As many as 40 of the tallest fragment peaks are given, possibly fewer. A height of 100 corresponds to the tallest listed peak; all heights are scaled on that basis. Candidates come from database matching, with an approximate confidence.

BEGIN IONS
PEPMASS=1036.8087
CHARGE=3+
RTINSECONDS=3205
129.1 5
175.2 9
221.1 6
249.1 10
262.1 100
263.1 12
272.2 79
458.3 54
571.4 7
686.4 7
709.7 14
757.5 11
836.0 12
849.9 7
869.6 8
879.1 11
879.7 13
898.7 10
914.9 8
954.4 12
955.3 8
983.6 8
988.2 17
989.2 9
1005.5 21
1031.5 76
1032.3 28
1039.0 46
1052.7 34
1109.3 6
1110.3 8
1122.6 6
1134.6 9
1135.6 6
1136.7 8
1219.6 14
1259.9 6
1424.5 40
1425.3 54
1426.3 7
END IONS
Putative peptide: [Gln->pyro-Glu]-QHPEEASERGYFQRFEEPAPLSYDSR
Certainty: 90%
Alternatives: none close
PTMs: cyclisation to pyroglutamate on the N-terminus | Explained intensity: 53% | Bonds covered: 10 of 25 | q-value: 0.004 | Protein: Tight junction protein 1 (Tjp1, P39447) | Protein's organism: Mus musculus | Measured neutral mass: 3107.404 Da | Stretches of unproven order: Q1-H2, P3-E4, A6-R9, G10-R14, F15-E16, P18-A19, P20-D24
Annotation: 262.1 y(2), 1031.5 y(17) 2+, 458.3 b(4)-NH3, 1424.5 b(24) 2+, 1052.7 b(17) 2+, 1005.5 y(9), 988.2 b(16) 2+, 836.0 y(21) 3+, 954.4 y(24) 3+, 879.1 y(22) 3+, 249.1 b(2), 1134.6 y(10), 175.2 y(1), 1136.7 b(19) 2+, 849.9 b(14) 2+, 1135.6 y(10) isotope, 221.1 a(2)

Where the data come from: The sample originates from Mus musculus. Sample conditions: strain: TX1072 female embryonic stem cell line or derived clone; material: embryonic stem cell nuclear extract; extract: anti-FLAG immunoprecipitation, on-bead digest. Protein cleavage by trypsin. Instrument: Orbitrap Fusion (fragmentation by HCD). The fragment scans are low resolution (about ±0.5 m/z).